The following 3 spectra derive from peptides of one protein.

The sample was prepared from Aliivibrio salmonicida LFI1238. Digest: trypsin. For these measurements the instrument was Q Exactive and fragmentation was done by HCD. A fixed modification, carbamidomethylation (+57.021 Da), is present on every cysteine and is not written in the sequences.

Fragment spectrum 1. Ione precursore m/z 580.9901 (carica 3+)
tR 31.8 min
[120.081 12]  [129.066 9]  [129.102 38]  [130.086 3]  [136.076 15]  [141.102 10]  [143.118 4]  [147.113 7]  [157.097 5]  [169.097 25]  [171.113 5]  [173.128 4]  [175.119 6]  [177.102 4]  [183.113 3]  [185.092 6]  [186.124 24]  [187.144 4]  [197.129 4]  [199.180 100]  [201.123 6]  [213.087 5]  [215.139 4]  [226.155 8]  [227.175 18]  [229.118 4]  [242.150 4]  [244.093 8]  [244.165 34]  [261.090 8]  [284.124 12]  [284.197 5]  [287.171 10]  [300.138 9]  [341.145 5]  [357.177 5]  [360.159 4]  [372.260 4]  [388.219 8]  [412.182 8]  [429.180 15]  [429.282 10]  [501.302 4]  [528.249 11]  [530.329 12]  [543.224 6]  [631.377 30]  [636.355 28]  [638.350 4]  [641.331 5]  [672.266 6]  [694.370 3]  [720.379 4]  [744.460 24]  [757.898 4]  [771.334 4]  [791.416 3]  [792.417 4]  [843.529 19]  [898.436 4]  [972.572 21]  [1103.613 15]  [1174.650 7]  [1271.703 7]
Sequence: LIGADPAMEVITTGKPK [confident, 99%]
Assignments:
147.113	y1
244.165	y2
372.260	y3
429.282	y4
530.329	y5
631.377	y6
744.460	y7
843.529	y8
972.572	y9
1103.613	y10
1174.650	y11
1271.703	y12
636.355	y12++
757.898	y15++
227.175	b2
284.197	b3
638.350	b7
898.436	b9
129.102	y1-H2O
130.086	y1-NH3
226.155	y2-H2O
720.379	y14-H2O++
199.180	a2
129.066	internal GA
141.102	internal PA-CO
143.118	internal IG-CO
169.097	internal PA
171.113	internal IG
185.092	internal DP-CO
186.124	internal GK
187.144	internal IT-CO
197.129	internal IT-H2O
201.123	internal EV-CO
213.087	internal DP
215.139	internal IT
229.118	internal EV
242.150	internal IGA
244.093	internal GAD
261.090	internal ME
284.124	internal ADP
287.171	internal TGK
300.138	internal PAM
341.145	internal GADP
357.177	internal IGAD
360.159	internal MEV
388.219	internal TTGK
429.180	internal PAME
528.249	internal PAMEV
641.331	internal PAMEVI

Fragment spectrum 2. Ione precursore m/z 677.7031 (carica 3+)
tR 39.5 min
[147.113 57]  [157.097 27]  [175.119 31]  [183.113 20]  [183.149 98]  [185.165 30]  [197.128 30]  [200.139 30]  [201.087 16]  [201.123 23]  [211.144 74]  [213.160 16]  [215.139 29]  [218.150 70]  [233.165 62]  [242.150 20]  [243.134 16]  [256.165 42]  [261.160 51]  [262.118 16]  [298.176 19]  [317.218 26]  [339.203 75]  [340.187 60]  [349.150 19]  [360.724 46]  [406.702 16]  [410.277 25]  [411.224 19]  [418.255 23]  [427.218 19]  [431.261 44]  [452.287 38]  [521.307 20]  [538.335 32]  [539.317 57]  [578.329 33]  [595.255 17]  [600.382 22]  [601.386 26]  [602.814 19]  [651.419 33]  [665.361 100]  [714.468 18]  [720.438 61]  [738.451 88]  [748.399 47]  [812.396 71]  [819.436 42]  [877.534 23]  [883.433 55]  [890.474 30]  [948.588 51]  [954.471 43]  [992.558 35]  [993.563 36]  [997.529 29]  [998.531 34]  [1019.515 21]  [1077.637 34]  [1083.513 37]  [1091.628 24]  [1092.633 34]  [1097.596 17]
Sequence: KAPIQLSPLEAAM[+15.9949]SFNVAK [confident, 99%]
Assignments:
147.113	y1
218.150	y2
317.218	y3
431.261	y4
578.329	y5
665.361	y6
812.396	y7
406.702	y7++
883.433	y8
954.471	y9
1083.513	y10
200.139	b2
410.277	b4
538.335	b5
651.419	b6
738.451	b7
418.255	b8++
948.588	b9
1077.637	b10
539.317	b10++
201.123	y2-NH3
748.399	y7-CH4SO
819.436	y8-CH4SO
890.474	y9-CH4SO
1019.515	y10-CH4SO
183.113	b2-NH3
197.128	b4-NH3++
521.307	b5-NH3
261.160	b5-NH3++
720.438	b7-H2O
360.724	b7-H2O++
183.149	internal PI-CO
201.087	internal EA
211.144	internal PI
215.139	internal LE-CO
242.150	internal IQ
243.134	internal LE
262.118	internal FN
298.176	internal LSP
339.203	internal PIQ
340.187	internal PLE
349.150	internal SFN
411.224	internal PLEA
427.218	internal SPLE
452.287	internal PIQL

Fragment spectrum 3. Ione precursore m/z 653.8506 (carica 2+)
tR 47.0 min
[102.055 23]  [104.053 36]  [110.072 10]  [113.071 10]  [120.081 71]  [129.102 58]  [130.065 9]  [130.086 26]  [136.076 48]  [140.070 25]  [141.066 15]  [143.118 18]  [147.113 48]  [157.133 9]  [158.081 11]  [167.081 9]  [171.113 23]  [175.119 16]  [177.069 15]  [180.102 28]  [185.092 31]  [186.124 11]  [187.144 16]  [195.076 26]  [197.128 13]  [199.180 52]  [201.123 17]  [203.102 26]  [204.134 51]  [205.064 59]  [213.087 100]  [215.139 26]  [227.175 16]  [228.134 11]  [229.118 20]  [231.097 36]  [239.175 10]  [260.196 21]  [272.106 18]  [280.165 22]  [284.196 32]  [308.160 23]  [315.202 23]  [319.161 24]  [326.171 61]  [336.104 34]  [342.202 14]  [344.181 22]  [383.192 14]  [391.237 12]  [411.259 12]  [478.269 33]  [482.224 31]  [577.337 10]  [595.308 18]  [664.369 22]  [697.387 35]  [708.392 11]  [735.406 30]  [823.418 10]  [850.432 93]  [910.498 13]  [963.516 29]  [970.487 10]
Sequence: ETLIDASVSMLK [confident, 99%]
Assignments:
147.113	y1
260.196	y2
391.237	y3
478.269	y4
577.337	y5
664.369	y6
735.406	y7
850.432	y8
963.516	y9
231.097	b2
344.181	b3
129.102	y1-H2O
130.086	y1-NH3
213.087	b2-H2O
326.171	b3-H2O
102.055	a1
203.102	a2
342.202	internal LID
104.053	immonium M
Looks chimeric with: M[+15.9949]GMFDIIYDGK/2 at m/z 653.30, with y2 204.134, b2 205.064, y3 319.161, b3 336.104, y4 482.224, y5 595.308, y6 708.392, y7 823.418, y8 970.487

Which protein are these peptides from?
Fatty acid oxidation complex subunit alpha (fadB, B6EGU2).

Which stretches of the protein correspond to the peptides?
LIGADPAMEVITTGKPK (157-173), ETLIDASVSMLK (191-202), KAPIQLSPLEAAMSFNVAK (219-237).

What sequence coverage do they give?
48 of 726 residues; coverage 7%.